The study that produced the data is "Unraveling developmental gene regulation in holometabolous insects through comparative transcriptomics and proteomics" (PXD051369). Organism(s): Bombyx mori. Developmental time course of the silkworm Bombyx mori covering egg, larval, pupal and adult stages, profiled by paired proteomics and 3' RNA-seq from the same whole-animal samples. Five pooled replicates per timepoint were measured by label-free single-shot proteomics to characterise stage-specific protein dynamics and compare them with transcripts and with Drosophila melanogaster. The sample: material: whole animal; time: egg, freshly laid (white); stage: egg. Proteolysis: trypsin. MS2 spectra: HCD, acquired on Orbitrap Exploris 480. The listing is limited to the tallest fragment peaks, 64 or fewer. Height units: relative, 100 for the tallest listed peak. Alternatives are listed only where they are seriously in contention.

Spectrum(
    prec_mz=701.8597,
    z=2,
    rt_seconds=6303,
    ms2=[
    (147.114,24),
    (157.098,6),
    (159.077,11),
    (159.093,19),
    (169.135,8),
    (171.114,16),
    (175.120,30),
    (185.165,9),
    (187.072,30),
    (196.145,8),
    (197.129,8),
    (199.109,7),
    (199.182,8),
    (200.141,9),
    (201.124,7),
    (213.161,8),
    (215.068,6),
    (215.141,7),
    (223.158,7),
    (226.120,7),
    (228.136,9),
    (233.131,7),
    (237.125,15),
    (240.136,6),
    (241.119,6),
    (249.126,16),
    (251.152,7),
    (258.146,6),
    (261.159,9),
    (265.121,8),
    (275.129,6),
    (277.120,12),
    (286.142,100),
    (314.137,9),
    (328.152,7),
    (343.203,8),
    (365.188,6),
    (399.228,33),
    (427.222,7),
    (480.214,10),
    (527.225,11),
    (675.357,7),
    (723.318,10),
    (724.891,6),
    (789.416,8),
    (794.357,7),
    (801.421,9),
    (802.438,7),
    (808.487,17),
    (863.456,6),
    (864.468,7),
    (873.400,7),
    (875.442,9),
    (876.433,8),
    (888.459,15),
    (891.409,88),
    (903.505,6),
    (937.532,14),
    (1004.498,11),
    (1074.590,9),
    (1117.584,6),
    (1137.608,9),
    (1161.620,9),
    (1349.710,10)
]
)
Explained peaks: 147.114 = y1 +K; 365.188 = y3 +SM; 480.214 = y4 +D; 723.318 = y6 +GW; 794.357 = y7 +A; 891.409 = y8 +P; 1004.498 = y9 +I; 1117.584 = y10 +L; 187.072 = b2 +DA; 286.142 = b3 +V; 399.228 = b4 +L; 873.400 = y8-H2O; 159.077 = a2; 258.146 = a3; 171.114 = internal AV; 185.165 = internal VL-CO; 213.161 = internal VL; 226.120 = internal PAG; 527.225 = internal PAGWD; 159.093 = immonium W
Putative peptide: DAVLIPAGWDSMK
Estimated confidence: 0.99
Modifications: none | Calculated mass: 1401.6962 Da | Error: +6.1 ppm | Matched intensity: 51% | Bond coverage: 9 of 12 | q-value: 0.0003 | Organism: Bombyx mori | Precursor neutral mass: 1401.705 Da